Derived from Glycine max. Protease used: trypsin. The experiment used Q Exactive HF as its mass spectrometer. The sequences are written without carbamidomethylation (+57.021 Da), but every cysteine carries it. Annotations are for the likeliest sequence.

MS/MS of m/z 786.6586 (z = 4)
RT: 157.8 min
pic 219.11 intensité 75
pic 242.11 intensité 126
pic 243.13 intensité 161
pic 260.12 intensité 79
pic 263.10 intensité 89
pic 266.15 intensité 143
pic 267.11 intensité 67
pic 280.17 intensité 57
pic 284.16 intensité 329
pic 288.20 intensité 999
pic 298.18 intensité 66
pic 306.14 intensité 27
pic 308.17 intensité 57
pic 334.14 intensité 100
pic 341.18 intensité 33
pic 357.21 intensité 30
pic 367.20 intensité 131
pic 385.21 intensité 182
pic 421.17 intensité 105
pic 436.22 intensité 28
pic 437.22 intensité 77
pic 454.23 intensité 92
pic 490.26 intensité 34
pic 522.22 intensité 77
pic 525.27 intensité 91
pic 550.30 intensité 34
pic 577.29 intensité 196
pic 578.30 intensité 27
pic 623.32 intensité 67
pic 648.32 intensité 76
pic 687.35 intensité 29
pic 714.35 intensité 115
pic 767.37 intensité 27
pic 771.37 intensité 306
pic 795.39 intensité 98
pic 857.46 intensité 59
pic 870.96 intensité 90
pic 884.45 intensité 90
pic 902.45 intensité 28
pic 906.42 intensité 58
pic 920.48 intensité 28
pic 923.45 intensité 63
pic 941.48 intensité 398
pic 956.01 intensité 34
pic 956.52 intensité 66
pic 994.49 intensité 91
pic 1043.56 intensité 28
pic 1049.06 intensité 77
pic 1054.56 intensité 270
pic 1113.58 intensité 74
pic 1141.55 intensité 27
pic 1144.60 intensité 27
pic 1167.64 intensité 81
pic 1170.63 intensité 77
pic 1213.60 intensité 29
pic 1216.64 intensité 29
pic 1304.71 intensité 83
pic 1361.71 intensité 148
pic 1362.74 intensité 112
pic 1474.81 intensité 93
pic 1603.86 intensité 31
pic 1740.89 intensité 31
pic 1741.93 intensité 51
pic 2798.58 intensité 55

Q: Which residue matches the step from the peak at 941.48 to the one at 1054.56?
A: A gap of 113.08 fits leucine or isoleucine (L/I), residue mass 113.08.

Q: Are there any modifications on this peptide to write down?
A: None.

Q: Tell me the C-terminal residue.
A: That is arginine (R).

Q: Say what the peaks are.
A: 288.20 = y2; 941.48 = y9; 284.16 = b3; 771.37 = y7; 1054.56 = y10; 577.29 = y5; 385.21 = b4; 243.13 = internal LE; 1361.71 = y13; 266.15 = b3-H2O; 367.20 = b4-H2O; 242.11 = internal TSA-H2O; 714.35 = y6; 421.17 = internal SAFD; 334.14 = internal AFD; 1474.81 = y14; 454.23 = b5-H2O; 525.27 = b6-H2O; 870.96 = y16++; 884.45 = y8; 263.10 = internal FD; 1304.71 = y12; 1167.64 = y11; 260.12 = internal TSA; 1049.06 = y20++; 437.22 = internal AVHE; 219.11 = internal AF; 1113.58 = y21++; 267.11 = internal HE; 298.18 = internal PVT; 308.17 = internal AVH; 280.17 = internal PVT-H2O; 490.26 = y4; 956.01 = y18++; 1603.86 = y15; 1740.89 = y16; 357.21 = a4; 920.48 = y17++; 306.14 = internal SAF

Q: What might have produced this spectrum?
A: SPVTSAFDLESVAVHEIGHLLGLGHSSDLR
Estimated confidence: 0.99
Other candidates: none

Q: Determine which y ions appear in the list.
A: y2, y4, y5, y6, y7, y8, y9, y10, y11, y12, y13, y14, y15, y16, y17, y18, y20 and y21.

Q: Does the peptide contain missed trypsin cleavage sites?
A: None.